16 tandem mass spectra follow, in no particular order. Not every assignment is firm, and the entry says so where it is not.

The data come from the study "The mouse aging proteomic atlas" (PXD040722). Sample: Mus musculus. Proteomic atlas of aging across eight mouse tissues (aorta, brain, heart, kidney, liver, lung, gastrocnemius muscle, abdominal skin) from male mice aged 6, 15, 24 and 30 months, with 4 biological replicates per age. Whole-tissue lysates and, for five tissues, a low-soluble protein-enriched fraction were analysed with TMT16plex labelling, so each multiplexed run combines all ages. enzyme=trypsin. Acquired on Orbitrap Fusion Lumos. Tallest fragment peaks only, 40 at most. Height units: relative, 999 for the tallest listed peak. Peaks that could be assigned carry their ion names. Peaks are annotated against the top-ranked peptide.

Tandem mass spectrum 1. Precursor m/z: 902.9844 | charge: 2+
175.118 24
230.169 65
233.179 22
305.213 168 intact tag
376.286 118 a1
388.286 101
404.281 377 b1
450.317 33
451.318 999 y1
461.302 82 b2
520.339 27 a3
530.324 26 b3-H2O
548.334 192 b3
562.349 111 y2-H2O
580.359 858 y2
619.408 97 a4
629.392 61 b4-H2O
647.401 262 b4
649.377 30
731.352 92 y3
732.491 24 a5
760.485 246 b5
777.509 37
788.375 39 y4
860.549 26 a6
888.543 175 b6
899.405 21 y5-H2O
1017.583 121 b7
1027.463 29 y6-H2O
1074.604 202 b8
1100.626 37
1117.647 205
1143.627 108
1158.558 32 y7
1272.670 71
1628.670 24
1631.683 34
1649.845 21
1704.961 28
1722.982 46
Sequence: [+304.2071]-VGSVLQEGC[+47.9847]EK[+304.2071]
Assignment confidence: weak, 40%
Close rivals: none of these (weak, 60%)
Measured neutral mass: 1803.954 Da

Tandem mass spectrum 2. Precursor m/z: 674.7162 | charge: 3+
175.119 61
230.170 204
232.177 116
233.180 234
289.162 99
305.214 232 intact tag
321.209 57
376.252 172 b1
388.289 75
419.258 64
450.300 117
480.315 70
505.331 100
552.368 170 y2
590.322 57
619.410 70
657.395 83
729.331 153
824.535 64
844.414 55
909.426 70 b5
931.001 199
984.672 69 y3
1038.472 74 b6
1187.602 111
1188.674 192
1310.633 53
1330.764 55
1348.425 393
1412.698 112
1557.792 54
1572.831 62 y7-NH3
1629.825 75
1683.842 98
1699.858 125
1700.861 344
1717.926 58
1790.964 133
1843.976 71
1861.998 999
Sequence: [TMTpro]-AGW[Dioxidation]EEEK[TMTpro]TK[TMTpro]
Assignment confidence: very weak, 35%
Close rivals: none of these (moderate, 65%)
Measured neutral mass: 2021.127 Da

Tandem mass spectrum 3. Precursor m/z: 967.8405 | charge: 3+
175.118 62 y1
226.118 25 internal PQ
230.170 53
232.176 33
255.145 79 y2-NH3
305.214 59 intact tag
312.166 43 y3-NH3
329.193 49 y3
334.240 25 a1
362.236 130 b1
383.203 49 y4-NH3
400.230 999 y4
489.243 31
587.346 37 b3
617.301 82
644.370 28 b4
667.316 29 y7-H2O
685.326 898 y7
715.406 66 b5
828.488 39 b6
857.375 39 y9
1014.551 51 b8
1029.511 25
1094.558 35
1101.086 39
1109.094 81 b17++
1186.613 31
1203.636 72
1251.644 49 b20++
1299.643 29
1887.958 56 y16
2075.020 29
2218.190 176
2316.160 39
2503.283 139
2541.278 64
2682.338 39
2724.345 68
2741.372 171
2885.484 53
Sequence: [TMTpro]-GPQGALGEP[Oxidation]GK[TMTpro]QGSRGDP[Oxidation]GDAGPR
Assignment confidence: very weak, 35%
Close rivals: none of these (moderate, 65%)
Measured neutral mass: 2900.500 Da

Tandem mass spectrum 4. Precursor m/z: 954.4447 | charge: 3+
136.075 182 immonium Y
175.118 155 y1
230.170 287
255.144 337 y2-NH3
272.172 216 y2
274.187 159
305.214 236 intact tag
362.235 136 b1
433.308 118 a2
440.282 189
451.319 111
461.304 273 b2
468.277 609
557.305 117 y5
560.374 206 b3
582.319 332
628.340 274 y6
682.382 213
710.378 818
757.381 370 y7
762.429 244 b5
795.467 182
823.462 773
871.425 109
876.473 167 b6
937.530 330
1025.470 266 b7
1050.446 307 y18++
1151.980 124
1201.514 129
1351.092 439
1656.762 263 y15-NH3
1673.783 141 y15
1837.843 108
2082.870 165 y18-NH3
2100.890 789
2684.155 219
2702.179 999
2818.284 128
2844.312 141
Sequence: [+304.2071]-GVVSDNC[+45.9877]YPFSGREQN[+0.9840]EASPTPR
Assignment confidence: weak, 50%
Close rivals: [+304.2071]-GVVSDNC[+45.9877]YPFSGREQ[+0.9840]NEASPTPR (very weak, 35%); none of these (very weak, 15%)
Localization is not certain.
Measured neutral mass: 2860.312 Da

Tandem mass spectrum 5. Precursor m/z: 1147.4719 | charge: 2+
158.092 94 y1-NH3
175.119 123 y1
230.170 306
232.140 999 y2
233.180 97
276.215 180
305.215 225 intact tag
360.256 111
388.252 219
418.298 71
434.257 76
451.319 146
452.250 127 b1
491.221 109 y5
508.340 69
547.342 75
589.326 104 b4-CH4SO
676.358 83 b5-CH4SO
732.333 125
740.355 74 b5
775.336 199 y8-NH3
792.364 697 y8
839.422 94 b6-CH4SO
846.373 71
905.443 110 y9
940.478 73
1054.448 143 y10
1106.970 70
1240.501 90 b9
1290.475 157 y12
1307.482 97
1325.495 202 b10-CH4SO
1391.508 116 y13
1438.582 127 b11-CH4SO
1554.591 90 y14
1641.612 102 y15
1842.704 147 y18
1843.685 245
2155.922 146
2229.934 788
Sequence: [+304.2071]-M[+15.9949]GGSSYTC[+45.9877]SC[+45.9877]LPGFSGDGR
Assignment confidence: strong, 90%
Measured neutral mass: 2292.929 Da

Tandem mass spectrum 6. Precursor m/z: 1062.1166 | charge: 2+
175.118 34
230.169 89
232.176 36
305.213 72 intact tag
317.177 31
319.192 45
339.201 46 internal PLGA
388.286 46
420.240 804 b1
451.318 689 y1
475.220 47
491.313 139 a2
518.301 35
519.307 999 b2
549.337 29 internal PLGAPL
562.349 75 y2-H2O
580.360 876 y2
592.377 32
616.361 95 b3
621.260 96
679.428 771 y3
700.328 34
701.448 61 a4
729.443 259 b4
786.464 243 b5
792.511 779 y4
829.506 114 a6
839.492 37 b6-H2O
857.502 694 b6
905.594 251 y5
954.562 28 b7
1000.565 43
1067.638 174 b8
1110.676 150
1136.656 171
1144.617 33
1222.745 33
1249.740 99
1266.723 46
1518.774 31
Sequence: [+304.2071]-DVPLGAPLC[+45.9877]IIVEK[+304.2071] at M+2
Assignment confidence: strong, 90%
Measured neutral mass: 2122.219 Da (M+2 peak)

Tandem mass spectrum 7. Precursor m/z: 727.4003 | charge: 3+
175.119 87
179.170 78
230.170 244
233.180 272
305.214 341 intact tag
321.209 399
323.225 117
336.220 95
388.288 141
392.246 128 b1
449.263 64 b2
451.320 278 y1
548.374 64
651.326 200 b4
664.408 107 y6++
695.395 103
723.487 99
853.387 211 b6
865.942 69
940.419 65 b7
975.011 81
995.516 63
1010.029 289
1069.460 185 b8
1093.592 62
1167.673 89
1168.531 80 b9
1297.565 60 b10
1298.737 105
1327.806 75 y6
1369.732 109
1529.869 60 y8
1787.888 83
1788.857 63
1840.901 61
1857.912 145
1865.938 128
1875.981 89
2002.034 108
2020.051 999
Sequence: [TMTpro]-SGSDSDSEVEK[TMTpro]K[TMTpro]
Assignment confidence: very strong, 99%
Mods: a TMTpro tag on the N-terminus, a TMTpro tag on K11 and a TMTpro tag on K12 | Precursor error: +0.0 ppm | Cleavages seen: 9 of 11 | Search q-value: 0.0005 | Measured neutral mass: 2179.179 Da

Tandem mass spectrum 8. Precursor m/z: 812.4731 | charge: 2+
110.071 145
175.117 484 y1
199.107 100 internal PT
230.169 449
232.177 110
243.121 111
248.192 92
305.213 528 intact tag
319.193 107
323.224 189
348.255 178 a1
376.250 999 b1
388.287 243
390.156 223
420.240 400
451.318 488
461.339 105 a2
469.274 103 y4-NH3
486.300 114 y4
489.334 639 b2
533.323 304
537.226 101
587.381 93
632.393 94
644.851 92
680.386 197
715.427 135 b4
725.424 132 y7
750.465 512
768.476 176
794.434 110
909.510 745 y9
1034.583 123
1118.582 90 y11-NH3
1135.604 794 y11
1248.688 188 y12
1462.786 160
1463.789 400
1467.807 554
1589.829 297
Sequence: [TMTpro]-ALPEPSPAAPTLR
Assignment confidence: very strong, 99%
Mods: a TMTpro tag on the N-terminus | Precursor error: +0.0 ppm | Cleavages seen: 6 of 12 | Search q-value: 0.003 | Measured neutral mass: 1622.932 Da

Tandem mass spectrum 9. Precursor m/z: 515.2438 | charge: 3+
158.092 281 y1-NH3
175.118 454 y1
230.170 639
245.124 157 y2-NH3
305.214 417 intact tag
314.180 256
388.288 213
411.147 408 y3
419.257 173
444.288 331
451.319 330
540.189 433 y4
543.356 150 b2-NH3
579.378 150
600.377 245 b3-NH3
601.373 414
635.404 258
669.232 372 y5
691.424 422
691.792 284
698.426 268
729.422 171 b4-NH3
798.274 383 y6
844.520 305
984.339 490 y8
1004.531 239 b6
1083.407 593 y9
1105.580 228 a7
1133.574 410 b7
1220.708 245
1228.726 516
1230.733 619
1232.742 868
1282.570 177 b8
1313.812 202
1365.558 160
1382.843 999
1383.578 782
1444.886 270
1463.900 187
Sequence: [+304.2071]-RVGEEEEC[+45.9877]SR
Assignment confidence: strong, 90%
Measured neutral mass: 1542.710 Da

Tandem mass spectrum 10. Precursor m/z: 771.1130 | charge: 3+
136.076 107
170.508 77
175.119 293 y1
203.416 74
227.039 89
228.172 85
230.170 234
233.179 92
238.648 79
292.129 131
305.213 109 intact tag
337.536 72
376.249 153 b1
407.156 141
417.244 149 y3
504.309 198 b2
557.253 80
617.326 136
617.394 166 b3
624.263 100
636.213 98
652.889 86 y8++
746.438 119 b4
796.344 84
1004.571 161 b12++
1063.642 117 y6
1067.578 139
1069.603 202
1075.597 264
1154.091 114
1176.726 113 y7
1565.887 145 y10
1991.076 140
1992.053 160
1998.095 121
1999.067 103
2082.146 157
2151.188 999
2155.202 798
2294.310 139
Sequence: [TMTpro]-AQLEFNQIK[TMTpro]AE[Methyl]IER
Assignment confidence: strong, 85%
Close rivals: none of these (very weak, 15%)
Mods: a TMTpro tag on the N-terminus, a TMTpro tag on K9 and methylation on E11 | Precursor error: -0.9 ppm | Cleavages seen: 10 of 13 | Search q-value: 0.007 | Measured neutral mass: 2310.317 Da

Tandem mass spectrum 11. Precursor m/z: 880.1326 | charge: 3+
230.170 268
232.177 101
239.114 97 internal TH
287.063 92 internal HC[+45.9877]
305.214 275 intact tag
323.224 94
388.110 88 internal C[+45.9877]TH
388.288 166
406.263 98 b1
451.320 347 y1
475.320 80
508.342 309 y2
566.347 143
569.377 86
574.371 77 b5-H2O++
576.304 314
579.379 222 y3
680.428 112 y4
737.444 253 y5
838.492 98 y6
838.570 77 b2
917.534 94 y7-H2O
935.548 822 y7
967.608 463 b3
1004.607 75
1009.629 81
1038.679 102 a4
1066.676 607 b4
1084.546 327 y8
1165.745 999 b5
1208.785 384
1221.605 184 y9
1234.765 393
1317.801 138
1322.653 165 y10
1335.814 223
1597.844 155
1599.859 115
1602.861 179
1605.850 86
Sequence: [+304.2071]-TK[+304.2071]EVVC[+45.9877]THC[+45.9877]PTGTAGK[+304.2071] at M+2
Assignment confidence: strong, 90%
Measured neutral mass: 2637.376 Da (M+2 peak)

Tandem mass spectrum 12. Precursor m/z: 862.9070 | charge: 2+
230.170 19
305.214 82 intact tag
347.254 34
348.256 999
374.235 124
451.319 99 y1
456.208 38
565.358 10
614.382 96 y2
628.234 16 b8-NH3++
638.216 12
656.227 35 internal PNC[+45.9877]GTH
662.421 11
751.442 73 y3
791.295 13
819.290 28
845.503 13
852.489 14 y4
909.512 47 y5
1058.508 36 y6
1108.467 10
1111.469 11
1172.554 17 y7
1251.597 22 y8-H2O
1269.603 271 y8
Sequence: [+304.2071]-C[+45.9877]PNC[+45.9877]GTHYK[+304.2071] at M+2
Assignment confidence: strong, 90%
Measured neutral mass: 1723.799 Da (M+2 peak)

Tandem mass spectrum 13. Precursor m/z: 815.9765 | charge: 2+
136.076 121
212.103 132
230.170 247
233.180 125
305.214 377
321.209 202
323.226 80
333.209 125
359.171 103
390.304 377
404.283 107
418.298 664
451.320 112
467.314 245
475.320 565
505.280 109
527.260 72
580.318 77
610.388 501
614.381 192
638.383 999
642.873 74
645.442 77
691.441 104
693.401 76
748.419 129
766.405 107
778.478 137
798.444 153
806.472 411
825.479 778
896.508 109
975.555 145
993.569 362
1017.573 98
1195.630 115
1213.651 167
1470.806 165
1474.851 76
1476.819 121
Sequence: unknown
Measured neutral mass: 1629.938 Da

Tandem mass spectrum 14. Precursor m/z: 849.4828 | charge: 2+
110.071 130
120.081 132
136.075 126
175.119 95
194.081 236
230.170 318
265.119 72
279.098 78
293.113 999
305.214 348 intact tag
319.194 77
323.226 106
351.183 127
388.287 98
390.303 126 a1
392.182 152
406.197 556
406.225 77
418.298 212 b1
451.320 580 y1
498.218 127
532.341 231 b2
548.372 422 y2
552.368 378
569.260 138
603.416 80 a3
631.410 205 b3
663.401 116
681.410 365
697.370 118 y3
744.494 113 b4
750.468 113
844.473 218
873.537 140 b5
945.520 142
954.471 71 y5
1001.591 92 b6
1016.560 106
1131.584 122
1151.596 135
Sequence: [+304.2071]-LNVLEQC[+45.9877]PK[+304.2071]
Assignment confidence: strong, 90%
Measured neutral mass: 1696.951 Da

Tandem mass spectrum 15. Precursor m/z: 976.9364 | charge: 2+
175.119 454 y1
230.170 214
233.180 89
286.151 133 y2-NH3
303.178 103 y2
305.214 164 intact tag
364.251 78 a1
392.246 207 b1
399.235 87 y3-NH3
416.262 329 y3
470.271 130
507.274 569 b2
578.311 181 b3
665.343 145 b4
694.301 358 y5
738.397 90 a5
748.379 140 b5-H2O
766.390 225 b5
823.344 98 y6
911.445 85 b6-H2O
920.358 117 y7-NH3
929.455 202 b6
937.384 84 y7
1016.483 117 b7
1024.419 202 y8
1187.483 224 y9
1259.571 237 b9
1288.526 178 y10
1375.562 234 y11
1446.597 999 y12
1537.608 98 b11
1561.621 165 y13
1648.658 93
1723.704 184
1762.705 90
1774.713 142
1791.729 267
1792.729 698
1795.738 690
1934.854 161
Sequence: [+304.2071]-SDASTYSNEC[+45.9877]ELQR
Assignment confidence: strong, 90%
Measured neutral mass: 1951.858 Da

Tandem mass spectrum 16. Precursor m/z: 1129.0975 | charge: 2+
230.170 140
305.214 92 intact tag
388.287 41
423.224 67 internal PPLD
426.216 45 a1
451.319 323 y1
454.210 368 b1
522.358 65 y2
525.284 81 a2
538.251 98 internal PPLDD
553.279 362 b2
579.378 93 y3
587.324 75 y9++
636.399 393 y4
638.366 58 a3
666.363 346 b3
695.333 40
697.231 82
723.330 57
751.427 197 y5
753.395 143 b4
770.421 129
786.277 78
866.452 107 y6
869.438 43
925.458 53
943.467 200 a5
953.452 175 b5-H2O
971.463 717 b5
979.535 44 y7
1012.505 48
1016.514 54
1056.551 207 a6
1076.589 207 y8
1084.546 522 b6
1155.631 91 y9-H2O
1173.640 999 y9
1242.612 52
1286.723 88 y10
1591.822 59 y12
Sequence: [+304.2071]-C[+45.9877]VLSW[+31.9898]LPPLDDGGAK[+304.2071]
Assignment confidence: weak, 40%
Close rivals: none of these (weak, 60%)
Measured neutral mass: 2256.180 Da